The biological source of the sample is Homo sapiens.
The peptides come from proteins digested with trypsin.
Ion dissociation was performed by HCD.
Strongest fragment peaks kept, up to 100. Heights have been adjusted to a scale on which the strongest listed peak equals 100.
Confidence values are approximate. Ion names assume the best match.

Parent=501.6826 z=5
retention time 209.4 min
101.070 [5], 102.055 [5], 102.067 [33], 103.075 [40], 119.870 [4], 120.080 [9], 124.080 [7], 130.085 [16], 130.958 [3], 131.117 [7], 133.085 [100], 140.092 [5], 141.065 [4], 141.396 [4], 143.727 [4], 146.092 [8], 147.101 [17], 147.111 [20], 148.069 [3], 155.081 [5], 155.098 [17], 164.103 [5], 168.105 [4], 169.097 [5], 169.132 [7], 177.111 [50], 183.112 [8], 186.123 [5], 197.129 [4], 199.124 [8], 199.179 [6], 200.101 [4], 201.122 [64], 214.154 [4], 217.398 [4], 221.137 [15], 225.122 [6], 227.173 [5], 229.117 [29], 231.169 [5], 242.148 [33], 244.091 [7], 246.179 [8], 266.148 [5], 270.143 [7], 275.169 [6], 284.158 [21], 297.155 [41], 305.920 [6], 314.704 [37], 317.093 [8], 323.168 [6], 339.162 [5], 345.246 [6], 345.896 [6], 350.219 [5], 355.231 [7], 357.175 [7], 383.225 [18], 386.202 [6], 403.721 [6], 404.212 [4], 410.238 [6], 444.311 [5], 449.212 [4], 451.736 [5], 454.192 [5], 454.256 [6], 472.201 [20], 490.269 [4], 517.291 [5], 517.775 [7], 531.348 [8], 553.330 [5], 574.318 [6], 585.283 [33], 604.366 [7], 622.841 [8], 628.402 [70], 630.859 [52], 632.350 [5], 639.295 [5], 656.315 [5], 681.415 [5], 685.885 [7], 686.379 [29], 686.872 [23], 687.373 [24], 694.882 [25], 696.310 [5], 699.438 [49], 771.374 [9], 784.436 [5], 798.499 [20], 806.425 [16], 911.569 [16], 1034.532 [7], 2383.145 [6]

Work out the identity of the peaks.
147.111 is y1; 246.179 is y2; 345.246 is y3; 444.311 is y4; 531.348 is y5; 628.402 is y6; 314.704 is y6++; 699.438 is y7; 350.219 is y7++; 798.499 is y8; 911.569 is y9; 604.366 is y12++; 229.117 is b2; 472.201 is b4; 585.283 is b5; 656.315 is b6; 130.085 is y1-NH3; 214.154 is y4-NH3++; 681.415 is y7-H2O; 454.192 is b4-H2O; 639.295 is b6-NH3; 696.310 is b7-NH3; 201.122 is a2; 242.148 is LAG internal; 266.148 is PVS-H2O internal; 270.143 is TPA internal; 284.158 is PVS internal; 297.155 is PAQ internal; 339.162 is LEN-H2O internal; 357.175 is LEN internal; 383.225 is PSVV internal; 410.238 is PAQL internal; 101.070 is immonium Q; 102.055 is immonium E

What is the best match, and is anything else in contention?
{"DLENLAGPVSLSTPAQLVAPSVVVK": "99%"}

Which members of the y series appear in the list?
y1, y2, y3, y4, y5, y6, y7, y8, y9 and y12.

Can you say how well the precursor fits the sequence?
From the calculated m/z, 501.6852, an error of -5.2 ppm follows.

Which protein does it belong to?
Lipopolysaccharide-responsive and beige-like anchor protein (LRBA, P50851), residues 2070 to 2094.

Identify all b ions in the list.
b2, b4, b5 and b6.